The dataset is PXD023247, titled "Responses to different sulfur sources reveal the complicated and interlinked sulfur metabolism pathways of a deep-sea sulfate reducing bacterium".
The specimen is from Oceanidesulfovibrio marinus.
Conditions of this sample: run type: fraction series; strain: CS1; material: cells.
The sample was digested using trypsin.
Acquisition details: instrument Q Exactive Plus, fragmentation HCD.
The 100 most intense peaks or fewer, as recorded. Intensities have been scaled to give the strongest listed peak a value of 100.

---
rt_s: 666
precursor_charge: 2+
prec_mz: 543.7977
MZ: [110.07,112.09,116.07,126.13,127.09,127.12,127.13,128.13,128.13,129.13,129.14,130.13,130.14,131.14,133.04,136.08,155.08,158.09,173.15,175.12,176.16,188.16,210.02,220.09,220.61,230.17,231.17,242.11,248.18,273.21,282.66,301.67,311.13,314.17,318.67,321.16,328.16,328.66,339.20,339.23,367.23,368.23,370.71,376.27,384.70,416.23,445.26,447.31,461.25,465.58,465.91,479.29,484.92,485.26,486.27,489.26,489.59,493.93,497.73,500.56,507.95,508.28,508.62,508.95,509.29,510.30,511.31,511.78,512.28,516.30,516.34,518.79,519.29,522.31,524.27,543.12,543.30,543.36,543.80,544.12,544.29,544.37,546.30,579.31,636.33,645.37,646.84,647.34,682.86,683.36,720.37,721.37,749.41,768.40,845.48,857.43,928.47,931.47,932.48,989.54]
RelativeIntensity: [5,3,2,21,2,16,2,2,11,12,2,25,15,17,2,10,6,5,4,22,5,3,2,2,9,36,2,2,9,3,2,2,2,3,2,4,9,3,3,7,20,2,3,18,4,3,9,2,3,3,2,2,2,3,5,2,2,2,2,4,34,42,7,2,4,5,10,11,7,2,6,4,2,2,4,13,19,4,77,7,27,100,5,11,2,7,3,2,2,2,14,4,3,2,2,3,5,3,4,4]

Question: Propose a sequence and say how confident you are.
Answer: (tmt)-HPDGLYR [fairly confident]

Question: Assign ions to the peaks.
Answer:
m/z 110.07: Imm-H
m/z 112.09: Imm-R-NH3
m/z 126.13: reporter ion
m/z 127.12: reporter ion
m/z 127.13: reporter ion
m/z 128.13: reporter ion
m/z 128.13: reporter ion
m/z 129.13: reporter ion
m/z 129.14: reporter ion
m/z 130.13: reporter ion
m/z 130.14: reporter ion
m/z 131.14: reporter ion
m/z 136.08: Imm-Y
m/z 158.09: y1-NH3+
m/z 175.12: y1+
m/z 230.17: whole tag
m/z 231.17: whole tag 13C
m/z 318.67: b4++
m/z 321.16: y2-NH3+
m/z 339.23: a1+
m/z 367.23: b1+
m/z 368.23: b1+ 13C
m/z 508.28: y4+
m/z 509.29: y4+ 13C
m/z 543.80: p++
m/z 579.31: b3+
m/z 636.33: b4+
m/z 720.37: y6+
m/z 721.37: y6+ 13C
m/z 749.41: b5+

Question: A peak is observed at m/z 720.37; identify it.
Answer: At m/z 720.37: y6+, corresponding to the last 6 residues (PDGLYR), charge 1+.

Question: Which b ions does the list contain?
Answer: b1, b3, b4 and b5.

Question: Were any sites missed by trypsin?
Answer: It has none.